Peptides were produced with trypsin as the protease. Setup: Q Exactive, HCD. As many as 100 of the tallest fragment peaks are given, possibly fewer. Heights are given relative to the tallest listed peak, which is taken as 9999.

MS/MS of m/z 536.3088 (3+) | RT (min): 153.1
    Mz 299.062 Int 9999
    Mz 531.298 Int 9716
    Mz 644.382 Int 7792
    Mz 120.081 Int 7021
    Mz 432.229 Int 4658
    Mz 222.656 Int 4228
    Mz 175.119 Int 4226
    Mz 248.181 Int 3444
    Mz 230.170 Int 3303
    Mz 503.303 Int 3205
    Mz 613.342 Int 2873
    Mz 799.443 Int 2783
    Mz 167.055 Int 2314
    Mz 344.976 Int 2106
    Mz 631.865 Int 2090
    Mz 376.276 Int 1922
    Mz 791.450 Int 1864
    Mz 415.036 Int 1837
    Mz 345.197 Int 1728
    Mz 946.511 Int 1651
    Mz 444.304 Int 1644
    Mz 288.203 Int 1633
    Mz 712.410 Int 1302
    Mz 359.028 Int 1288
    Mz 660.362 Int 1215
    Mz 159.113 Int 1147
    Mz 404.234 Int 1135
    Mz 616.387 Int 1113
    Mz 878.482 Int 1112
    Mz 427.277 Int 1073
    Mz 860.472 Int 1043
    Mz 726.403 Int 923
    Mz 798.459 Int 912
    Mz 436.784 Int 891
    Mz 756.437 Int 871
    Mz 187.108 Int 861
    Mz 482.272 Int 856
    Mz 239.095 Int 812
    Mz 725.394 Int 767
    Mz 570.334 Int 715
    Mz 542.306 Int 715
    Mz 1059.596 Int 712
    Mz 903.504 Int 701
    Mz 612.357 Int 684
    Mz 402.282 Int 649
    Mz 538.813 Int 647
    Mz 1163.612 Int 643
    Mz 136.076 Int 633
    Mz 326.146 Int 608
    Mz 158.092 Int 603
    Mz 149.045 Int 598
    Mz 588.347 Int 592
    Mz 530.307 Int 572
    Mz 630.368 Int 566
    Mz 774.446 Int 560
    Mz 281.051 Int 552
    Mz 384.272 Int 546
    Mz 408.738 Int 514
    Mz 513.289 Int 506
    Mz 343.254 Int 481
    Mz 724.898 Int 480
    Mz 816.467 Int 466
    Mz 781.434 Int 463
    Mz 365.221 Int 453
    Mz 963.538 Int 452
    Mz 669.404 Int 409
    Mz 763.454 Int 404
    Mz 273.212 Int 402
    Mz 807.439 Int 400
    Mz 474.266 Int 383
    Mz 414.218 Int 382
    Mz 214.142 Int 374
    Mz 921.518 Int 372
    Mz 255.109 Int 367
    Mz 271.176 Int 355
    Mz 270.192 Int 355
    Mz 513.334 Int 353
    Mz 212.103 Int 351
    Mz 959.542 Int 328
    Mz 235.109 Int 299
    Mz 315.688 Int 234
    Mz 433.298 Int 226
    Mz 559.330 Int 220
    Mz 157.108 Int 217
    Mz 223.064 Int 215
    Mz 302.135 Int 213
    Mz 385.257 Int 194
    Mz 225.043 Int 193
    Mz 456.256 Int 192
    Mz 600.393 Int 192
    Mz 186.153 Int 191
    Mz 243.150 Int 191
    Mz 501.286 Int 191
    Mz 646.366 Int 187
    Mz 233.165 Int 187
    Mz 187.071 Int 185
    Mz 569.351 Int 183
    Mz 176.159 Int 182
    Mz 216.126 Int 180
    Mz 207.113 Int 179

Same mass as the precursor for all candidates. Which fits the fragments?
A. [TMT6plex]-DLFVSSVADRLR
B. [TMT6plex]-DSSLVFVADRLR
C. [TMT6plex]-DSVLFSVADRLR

C ([TMT6plex]-DSVLFSVADRLR). Matched b and y ions: 17 for A, 15 for B and 23 for C.

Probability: 99%
Assignments:
175.119 → y1
288.203 → y2
444.304 → y3
222.656 → y3^2+
559.330 → y4
630.368 → y5
315.688 → y5^2+
365.221 → y6^2+
816.467 → y7
408.738 → y7^2+
963.538 → y8
482.272 → y8^2+
538.813 → y9^2+
588.347 → y10^2+
631.865 → y11^2+
345.197 → b1
432.229 → b2
531.298 → b3
644.382 → b4
791.450 → b5
878.482 → b6
1163.612 → b9
660.362 → b10^2+
157.108 → y1-H2O
158.092 → y1-NH3
270.192 → y2-H2O
271.176 → y2-NH3
427.277 → y3-NH3
214.142 → y3-NH3^2+
542.306 → y4-NH3
612.357 → y5-H2O
613.342 → y5-NH3
712.410 → y6-NH3
798.459 → y7-H2O
799.443 → y7-NH3
946.511 → y8-NH3
1059.596 → y9-NH3
414.218 → b2-H2O
513.289 → b3-H2O
860.472 → b6-H2O
959.542 → b7-H2O
404.234 → a2
503.303 → a3
616.387 → a4
763.454 → a5
530.307 → precursor-H2O^3+
159.113 → int(SV-CO)
187.071 → int(AD)
187.108 → int(SV)
207.113 → int(FS-CO)
235.109 → int(FS)
456.256 → int(ADRL)
120.081 → imm. F
230.170 → whole tag